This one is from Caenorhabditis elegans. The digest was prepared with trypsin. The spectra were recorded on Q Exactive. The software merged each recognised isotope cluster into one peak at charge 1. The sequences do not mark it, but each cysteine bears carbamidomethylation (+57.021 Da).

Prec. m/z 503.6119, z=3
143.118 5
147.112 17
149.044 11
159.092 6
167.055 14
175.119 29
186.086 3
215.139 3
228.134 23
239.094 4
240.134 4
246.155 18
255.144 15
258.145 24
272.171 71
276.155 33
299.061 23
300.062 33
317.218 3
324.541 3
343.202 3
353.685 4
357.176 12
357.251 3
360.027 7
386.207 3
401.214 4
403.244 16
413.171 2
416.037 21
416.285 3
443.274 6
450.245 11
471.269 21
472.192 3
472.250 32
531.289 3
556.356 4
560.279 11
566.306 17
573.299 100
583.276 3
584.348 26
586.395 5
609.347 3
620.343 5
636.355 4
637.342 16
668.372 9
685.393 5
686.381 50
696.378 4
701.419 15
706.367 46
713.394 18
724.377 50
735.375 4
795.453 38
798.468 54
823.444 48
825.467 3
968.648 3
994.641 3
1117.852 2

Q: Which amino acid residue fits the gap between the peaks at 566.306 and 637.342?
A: It works out to 71.036, which fits alanine (A) (residue mass 71.037).

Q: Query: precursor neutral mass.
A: 1507.814 Da, found by subtracting 1.00728 from the m/z and multiplying the difference by 3.

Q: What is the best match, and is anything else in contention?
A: RVFYASVLTAEPR [confident]

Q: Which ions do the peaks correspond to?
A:
y1 175.119
internal LT 215.139
internal ASV-H2O 240.134
y2-NH3 255.144
internal ASV 258.145
y2 272.171
b6-H2O++ 353.685
y3 401.214
b3 403.244
y4 472.250
b4 566.306
y5 573.299
a5 609.347
b5 637.342
y6-H2O 668.372
y6 686.381
a6 696.378
b6-H2O 706.367
b6 724.377
a7 795.453
b7 823.444

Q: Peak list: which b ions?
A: b3, b4, b5, b6 and b7.

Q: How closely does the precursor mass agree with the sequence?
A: Calculation gives m/z 503.6122, hence an error of -0.6 ppm.

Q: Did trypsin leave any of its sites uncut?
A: Cleavage did not occur after R1; the total is 1.